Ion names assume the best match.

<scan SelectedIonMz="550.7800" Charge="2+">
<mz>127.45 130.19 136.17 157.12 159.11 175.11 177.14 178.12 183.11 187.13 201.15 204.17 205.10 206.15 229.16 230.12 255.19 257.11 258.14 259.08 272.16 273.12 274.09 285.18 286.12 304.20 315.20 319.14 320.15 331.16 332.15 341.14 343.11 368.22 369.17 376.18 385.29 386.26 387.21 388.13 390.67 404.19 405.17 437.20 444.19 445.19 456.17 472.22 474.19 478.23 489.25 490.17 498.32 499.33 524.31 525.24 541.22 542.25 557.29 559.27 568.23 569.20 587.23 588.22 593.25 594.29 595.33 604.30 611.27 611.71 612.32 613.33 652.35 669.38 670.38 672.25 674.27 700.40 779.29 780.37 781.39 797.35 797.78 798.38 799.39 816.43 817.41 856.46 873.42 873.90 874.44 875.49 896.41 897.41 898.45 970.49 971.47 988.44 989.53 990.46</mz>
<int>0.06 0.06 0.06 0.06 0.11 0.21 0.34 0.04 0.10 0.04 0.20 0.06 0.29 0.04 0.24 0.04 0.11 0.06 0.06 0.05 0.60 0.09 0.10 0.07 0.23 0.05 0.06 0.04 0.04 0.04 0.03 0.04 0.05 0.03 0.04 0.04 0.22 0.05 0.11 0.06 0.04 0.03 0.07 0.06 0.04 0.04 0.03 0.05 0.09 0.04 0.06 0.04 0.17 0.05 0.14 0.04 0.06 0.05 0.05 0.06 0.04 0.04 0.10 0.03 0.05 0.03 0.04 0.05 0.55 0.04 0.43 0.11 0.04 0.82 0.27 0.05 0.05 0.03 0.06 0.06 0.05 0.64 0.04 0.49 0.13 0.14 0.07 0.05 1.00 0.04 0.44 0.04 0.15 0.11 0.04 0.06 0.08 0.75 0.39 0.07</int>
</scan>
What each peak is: y1 +R at 175.11, y2 +V at 274.09, y3 +Y at 437.20, y4 +S at 524.31, y5 +S at 611.27, y6 +W at 797.35, y7 +V at 896.41, b2 +GF at 205.10, b3 +V at 304.20, y1-H2O at 157.12, y2-NH3 at 257.11, y5-H2O at 593.25, b2-H2O at 187.13, b3-H2O at 286.12, b4-H2O at 472.22, b5-H2O at 559.27, a2 at 177.14, W immonium at 159.11, y4 isotope at 525.24
Suggested sequence: GFVWSSYVR
Probability correct: 0.99
Modifications: none
Elemental formula: C53H73N13O13
Theoretical neutral mass: 1099.5451 Da
Backbone bonds with an ion: 7 of 8
Protein: Pheophorbide a oxygenase (Tery_3793, Q10Y35)
Position in protein: 148-156
Organism: Trichodesmium erythraeum
Order not shown by the fragments: G1-F2

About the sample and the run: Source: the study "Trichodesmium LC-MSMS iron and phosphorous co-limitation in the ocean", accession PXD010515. Material from Trichodesmium erythraeum IMS101 was analysed. Conditions of this sample: strain: IMS101. The digesting enzyme was trypsin. Instrument: Orbitrap Fusion. Fragment m/z values are accurate only to about 0.5.